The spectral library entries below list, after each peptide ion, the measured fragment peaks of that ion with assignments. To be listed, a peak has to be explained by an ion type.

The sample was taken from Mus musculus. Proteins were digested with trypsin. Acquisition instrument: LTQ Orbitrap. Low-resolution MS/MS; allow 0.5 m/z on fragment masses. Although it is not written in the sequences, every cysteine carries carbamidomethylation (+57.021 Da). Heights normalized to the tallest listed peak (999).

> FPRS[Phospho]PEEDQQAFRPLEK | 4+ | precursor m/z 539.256
<peaks>
  284.21 : 169 "b5-H3PO4^2"
  397.94 : 235 "b6^2"
  470.34 : 188 "b4-H3PO4"
  471.41 : 46 "b4-H3PO4 isotope"
  494.75 : 49 "y8^2"
  514.62 : 634 "p-H3PO4^4"
  519.57 : 103 "b8^2"
  529.77 : 385 "y13^3"
  558.92 : 122 "y9^2"
  568.13 : 57 "b4"
  616.63 : 317 "y10^2"
  634.44 : 58 "b11-H3PO4^2"
  637.55 : 384 "y15^3 or b16-H3PO4^3"
  670.04 : 999 "y16^3 or b16^3"
  671.83 : 96 "y11-H2O^2"
  681.15 : 477 "y11^2"
  794.22 : 236 "b6 or y13^2"
</peaks>
Conf.: 99%

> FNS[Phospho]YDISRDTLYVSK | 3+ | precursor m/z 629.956
<peaks>
  262.18 : 131 "b2"
  331.25 : 98 "b3-H3PO4"
  491.35 : 92 "y8^2"
  494.20 : 75 "b4-H3PO4"
  535.12 : 499 "y9^2"
  574.11 : 69 "b4-H2O"
  589.65 : 116 "b9^2"
  591.47 : 928 "y10^2 or b10-H3PO4^2"
  592.15 : 924 "b4"
  597.50 : 999 "p-H3PO4^3"
  609.08 : 162 "b5-H3PO4 or y5"
  649.19 : 717 "y11^2"
  707.31 : 182 "b5"
  730.41 : 394 "y12^2"
  813.84 : 683 "y13^2"
  822.66 : 495 "b14-H3PO4^2"
  825.37 : 122 "y7"
  871.12 : 389 "y14^2"
</peaks>
Conf.: 99%

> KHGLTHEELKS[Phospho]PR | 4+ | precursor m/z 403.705
<peaks>
  272.22 : 330 "y2"
  340.75 : 207 "y5^2"
  379.43 : 493 "p-H3PO4^4"
  393.26 : 97 "b7-H2O^2 or y9^3"
  466.79 : 98 "b8^2"
  495.46 : 999 "y12^3"
  523.53 : 108 "b9^2"
</peaks>
Conf.: 90%